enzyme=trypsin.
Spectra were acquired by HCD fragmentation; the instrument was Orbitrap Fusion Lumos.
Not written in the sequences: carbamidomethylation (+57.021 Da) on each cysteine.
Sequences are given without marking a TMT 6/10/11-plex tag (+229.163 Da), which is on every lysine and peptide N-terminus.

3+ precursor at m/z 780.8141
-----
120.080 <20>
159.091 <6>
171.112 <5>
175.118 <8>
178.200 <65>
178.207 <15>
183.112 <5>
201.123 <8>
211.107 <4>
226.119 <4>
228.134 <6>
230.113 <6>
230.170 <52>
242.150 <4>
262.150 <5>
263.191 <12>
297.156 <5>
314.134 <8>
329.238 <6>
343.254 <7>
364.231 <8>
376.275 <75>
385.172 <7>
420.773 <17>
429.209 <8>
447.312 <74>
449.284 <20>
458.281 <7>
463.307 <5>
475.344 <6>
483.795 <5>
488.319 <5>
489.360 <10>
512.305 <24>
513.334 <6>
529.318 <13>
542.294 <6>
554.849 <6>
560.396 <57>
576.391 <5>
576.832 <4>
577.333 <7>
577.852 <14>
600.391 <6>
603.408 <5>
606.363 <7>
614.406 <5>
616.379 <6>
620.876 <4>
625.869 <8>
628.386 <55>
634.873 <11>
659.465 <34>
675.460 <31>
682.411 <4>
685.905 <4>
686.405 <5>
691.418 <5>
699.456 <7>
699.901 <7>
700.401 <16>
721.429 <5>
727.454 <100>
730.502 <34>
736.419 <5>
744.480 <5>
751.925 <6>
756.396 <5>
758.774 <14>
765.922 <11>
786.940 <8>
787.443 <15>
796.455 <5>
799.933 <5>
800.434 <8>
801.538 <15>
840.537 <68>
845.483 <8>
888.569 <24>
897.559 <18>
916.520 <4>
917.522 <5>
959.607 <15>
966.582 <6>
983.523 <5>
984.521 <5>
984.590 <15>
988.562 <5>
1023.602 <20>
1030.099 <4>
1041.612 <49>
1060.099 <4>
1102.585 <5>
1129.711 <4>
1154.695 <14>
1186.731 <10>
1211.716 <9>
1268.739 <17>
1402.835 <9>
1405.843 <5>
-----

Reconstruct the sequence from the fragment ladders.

Since the precursor at m/z 780.8141 has charge 3+, its neutral mass is 2339.420 Da.

y series | from C-terminus | start H2O + H+ (19.018):
y1 376.275: +357.257 = K(+229.16)
y2 447.312: +71.037 = A
y3 560.396: +113.084 = L/I
y4 659.465: +99.069 = V
y5 730.502: +71.037 = A
y6 801.538: +71.036 = A
y7 888.569: +87.031 = S
y8 959.607: +71.038 = A
y10 1129.711: +170.104 = possibly A + V, or G + L/I
y11 1186.731: +57.020 = G
Delta (MH+ - last y): 1153.70 = a stretch of undetermined residues

b series (read from the N-terminus; start 1.007, a proton):
b1 343.254: +342.247 = L/I with the terminal +229.16
b2 458.281: +115.027 = D
b3 529.318: +71.037 = A
b4 628.386: +99.068 = V
b5 727.454: +99.068 = V
b6 840.537: +113.083 = L/I
b7 897.559: +57.022 = G
b8 984.590: +87.031 = S
b9 1041.612: +57.022 = G
b10 1154.695: +113.083 = L/I
b11 1211.716: +57.021 = G
b12 1268.739: +57.023 = G

b 1268.739 plus y 959.607 differs from the neutral mass plus two protons by 113.09 = L/I

The spectrum is assigned to LDAVVIGSGIGGLASAAVLAK, calculated mass 2339.419 Da. Caveat: nothing in these steps tells L from I.

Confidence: 0.99
Interpreted peaks:
- AV internal, 171.112
- GIG internal, 228.134
- ASA internal, 230.113
- cleaved tag, 230.170
- GLA internal, 242.150
- b1, 343.254
- y1, 376.275
- y2, 447.312
- b2, 458.281
- b3, 529.318
- y3, 560.396
- a4, 600.391
- b4, 628.386
- y4, 659.465
- a5, 699.456
- b5, 727.454
- y5, 730.502
- y6, 801.538
- b6, 840.537
- y7, 888.569
- b7, 897.559
- y8, 959.607
- b8-H2O, 966.582
- b8, 984.590
- b9-H2O, 1023.602
- b9, 1041.612
- y10, 1129.711
- b10, 1154.695
- y11, 1186.731
- b11, 1211.716
- b12, 1268.739